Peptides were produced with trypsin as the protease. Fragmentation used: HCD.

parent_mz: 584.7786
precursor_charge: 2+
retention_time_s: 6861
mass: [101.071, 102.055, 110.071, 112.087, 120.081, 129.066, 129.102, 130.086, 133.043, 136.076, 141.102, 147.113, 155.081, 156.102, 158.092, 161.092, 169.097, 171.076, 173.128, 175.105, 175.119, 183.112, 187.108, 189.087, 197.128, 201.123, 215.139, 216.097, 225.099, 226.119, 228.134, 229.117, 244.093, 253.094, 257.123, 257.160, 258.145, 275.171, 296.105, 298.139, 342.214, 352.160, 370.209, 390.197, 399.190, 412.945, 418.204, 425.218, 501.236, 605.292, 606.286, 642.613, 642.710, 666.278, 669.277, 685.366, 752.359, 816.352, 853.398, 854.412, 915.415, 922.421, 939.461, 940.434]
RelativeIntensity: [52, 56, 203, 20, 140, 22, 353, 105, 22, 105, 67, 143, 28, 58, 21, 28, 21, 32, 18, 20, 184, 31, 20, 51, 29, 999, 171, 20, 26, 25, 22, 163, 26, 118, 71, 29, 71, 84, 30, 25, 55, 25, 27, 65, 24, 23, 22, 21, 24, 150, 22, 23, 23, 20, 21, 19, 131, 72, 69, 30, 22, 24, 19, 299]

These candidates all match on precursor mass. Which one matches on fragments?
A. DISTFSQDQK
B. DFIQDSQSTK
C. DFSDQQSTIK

A. Matched ions (b and y): 8 for A, 1 for B and 1 for C.

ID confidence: 99%
Annotated peaks: 101.071 [immonium Q], 120.081 [immonium F], 129.102 [y(1)-H2O], 130.086 [y(1)-NH3], 147.113 [y(1)], 161.092 [internal-ST-CO], 171.076 [internal-ST-H2O], 189.087 [internal-ST], 201.123 [a(2)], 216.097 [internal-SQ], 229.117 [b(2)], 244.093 [internal-QD], 257.160 [y(2)-H2O], 258.145 [y(2)-NH3], 275.171 [y(2)], 298.139 [b(3)-H2O], 390.197 [y(3)], 399.190 [b(4)-H2O], 418.204 [y(7)-H2O++], 501.236 [y(4)-NH3], 605.292 [y(5)], 752.359 [y(6)], 853.398 [y(7)], 922.421 [y(8)-H2O], 940.434 [y(8)]